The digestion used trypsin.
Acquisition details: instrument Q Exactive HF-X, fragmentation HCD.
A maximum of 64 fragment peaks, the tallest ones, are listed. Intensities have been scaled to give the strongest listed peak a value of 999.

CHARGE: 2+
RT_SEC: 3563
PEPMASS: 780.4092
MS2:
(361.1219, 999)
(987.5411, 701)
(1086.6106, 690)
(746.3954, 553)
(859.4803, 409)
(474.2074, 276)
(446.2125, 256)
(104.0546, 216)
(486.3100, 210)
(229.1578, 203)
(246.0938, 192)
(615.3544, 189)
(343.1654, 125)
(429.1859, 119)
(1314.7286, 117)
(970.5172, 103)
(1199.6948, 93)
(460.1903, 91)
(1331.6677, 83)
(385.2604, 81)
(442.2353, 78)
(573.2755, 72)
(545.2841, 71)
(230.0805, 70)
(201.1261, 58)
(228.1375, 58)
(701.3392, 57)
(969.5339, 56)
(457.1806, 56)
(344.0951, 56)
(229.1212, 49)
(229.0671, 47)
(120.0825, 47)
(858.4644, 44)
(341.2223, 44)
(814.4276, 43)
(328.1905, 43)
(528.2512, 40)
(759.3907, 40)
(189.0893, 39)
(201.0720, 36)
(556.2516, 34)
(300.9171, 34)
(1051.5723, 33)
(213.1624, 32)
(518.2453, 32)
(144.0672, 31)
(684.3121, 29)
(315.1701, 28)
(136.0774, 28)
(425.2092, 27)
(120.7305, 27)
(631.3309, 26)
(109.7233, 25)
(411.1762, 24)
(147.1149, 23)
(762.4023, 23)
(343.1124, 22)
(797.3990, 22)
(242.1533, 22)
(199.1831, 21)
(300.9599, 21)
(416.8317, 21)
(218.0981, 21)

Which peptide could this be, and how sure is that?
MNDIVQIMETRPL
Match probability: 0.99

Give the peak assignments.
229.16 → y2
385.26 → y3
486.31 → y4
615.35 → y5
746.40 → y6
859.48 → y7
987.54 → y8
1086.61 → y9
1199.69 → y10
1314.73 → y11
246.09 → b2
361.12 → b3
474.21 → b4
573.28 → b5
701.34 → b6
814.43 → b7
1331.67 → b11
969.53 → y8-H2O
970.52 → y8-NH3
229.07 → b2-NH3
343.11 → b3-H2O
344.10 → b3-NH3
457.18 → b4-NH3
556.25 → b5-NH3
684.31 → b6-NH3
797.40 → b7-NH3
218.10 → a2
446.21 → a4
545.28 → a5
201.13 → int DI-CO
213.16 → int IV
228.14 → int VQ
229.12 → int DI
230.08 → int ND
242.15 → int QI
328.19 → int DIV
341.22 → int IVQ
343.17 → int NDI
442.24 → int NDIV
518.25 → int METR
104.05 → immonium M